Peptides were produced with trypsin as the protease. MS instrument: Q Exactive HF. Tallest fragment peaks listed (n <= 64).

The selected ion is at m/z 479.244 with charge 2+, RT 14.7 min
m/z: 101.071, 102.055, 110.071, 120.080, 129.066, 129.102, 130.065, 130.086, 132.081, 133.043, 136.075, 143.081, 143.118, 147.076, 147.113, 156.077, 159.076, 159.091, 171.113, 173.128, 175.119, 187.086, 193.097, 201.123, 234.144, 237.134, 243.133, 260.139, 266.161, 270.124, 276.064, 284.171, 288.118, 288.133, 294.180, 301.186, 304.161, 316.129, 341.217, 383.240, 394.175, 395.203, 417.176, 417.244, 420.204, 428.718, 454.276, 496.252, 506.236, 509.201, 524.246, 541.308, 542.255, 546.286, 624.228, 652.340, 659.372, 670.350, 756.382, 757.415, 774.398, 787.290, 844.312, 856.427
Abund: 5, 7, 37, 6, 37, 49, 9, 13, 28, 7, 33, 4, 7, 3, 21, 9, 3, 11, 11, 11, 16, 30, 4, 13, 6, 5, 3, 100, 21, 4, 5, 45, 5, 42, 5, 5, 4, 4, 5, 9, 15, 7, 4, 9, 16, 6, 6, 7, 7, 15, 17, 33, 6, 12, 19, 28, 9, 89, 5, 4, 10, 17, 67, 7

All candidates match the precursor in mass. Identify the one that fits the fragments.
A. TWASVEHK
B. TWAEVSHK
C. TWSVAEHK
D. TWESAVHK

D fits best. A count of matched b and y ions gives 6 for A, 6 for B, 6 for C and 10 for D.

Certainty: 99%
Fragment annotation: imm E at 102.055 | imm H at 110.071 | y1-H2O at 129.102 | y1-NH3 at 130.086 | AV-CO internal at 143.118 | y1 at 147.113 | SA internal at 159.076 | imm W at 159.091 | AV internal at 171.113 | VH internal at 237.134 | a2 at 260.139 | y2-H2O at 266.161 | b2-H2O at 270.124 | y2 at 284.171 | ESA internal at 288.118 | b2 at 288.133 | WE internal at 316.129 | y3 at 383.240 | SAVH internal at 395.203 | b3 at 417.176 | y7-NH3++ at 420.204 | y7++ at 428.718 | y4 at 454.276 | y5 at 541.308 | y6-H2O at 652.340 | y6 at 670.350 | y7 at 856.427